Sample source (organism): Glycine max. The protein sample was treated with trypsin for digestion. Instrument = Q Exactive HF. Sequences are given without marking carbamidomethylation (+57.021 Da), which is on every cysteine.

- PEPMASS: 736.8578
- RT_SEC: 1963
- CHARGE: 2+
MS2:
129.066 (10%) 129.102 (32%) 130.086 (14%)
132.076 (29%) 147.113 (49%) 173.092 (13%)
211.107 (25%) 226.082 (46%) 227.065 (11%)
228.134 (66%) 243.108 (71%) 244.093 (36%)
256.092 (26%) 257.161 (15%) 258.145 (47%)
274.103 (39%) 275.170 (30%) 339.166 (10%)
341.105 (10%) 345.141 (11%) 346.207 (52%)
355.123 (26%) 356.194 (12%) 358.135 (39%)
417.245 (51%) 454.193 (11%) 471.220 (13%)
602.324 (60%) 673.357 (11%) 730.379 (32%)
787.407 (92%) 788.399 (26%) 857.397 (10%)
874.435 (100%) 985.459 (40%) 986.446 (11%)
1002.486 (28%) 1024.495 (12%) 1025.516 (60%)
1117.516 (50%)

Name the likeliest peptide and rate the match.
INQDQSGGAGQAAQK
Probability: 99%

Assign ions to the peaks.
- 129.066: internal GA
- 129.102: y1-18
- 130.086: y1-17
- 147.113: y1
- 211.107: b2-17
- 228.134: b2
- 243.108: internal NQ
- 244.093: internal QD
- 257.161: y2-18
- 258.145: y2-17
- 275.170: y2
- 339.166: b3-17
- 346.207: y3
- 356.194: b3
- 358.135: internal NQD
- 417.245: y4
- 454.193: b4-17
- 471.220: b4
- 602.324: y6
- 673.357: y7
- 730.379: y8
- 787.407: y9
- 857.397: y10-17
- 874.435: y10
- 985.459: y11-17
- 1002.486: y11
- 1117.516: y12